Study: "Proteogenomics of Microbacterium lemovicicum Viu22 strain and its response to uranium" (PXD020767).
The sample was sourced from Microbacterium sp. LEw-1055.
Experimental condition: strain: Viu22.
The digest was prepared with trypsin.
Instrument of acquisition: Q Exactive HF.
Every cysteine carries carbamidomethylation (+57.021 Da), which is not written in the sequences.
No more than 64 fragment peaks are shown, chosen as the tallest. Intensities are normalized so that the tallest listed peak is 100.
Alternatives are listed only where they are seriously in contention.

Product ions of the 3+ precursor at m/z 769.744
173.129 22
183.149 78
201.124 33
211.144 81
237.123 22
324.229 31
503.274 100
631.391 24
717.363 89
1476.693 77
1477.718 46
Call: ISPLLIGHPSPDTYVVDAWAR (low, 60%)
Observed mass: 2306.210 Da
Interpreted peaks:
173.129	a2
183.149	internal PL-CO
201.124	b2
211.144	internal PL
324.229	internal PLL
503.274	y4
631.391	internal PLLIGH
717.363	y6
1476.693	y13